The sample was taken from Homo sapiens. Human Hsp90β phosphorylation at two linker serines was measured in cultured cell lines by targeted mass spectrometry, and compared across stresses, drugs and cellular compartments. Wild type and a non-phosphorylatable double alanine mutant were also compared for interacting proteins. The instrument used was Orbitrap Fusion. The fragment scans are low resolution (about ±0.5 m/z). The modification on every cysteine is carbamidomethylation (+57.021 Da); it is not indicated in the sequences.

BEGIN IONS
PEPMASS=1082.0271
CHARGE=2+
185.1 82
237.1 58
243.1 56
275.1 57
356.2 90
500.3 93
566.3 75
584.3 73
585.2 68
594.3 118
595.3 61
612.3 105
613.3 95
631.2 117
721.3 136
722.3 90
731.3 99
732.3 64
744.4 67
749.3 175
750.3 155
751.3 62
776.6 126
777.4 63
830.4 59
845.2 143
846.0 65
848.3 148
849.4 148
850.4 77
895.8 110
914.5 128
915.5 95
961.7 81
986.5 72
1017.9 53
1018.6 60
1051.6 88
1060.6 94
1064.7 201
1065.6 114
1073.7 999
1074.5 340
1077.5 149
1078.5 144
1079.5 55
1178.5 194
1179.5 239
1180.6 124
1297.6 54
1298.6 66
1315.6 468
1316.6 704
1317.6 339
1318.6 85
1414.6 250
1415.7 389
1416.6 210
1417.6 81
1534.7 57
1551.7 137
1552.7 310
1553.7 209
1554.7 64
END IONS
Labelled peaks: 185.1 y1 +R(+10.01); 500.3 y5; 631.2 y6 +M; 744.4 y7 +I; 914.5 y9 +GL; 1077.5 y10 +Y; 1178.5 y11 +T; 1315.6 y12 +H; 1414.6 y13 +V; 1551.7 y14 +H; 776.6 y14²⁺; 243.1 b2 +EL; 612.3 b5 +MTH; 749.3 b6 +H; 848.3 b7 +V; 1297.6 y12-H2O; 1298.6 y12-NH3; 1534.7 y14-NH3; 356.2 b3-H2O; 594.3 b5-H2O; 731.3 b6-H2O; 830.4 b7-H2O; 584.3 a5; 721.3 a6; 595.3 b5-H2O isotope; 915.5 y9 isotope
Top hit: ELMTHHVHTYGLIMGGSNR(+10.01)
Confidence: 99%
Chemical formula: C86[13C]6H145N25[15N]4O27S2 | Precursor mass error: +0.4 ppm | Backbone bonds with an ion: 11 of 18 | Protein: ATP-dependent RNA helicase DDX18 (DDX18, Q9NVP1) | Species: Homo sapiens | Observed mass: 2162.040 Da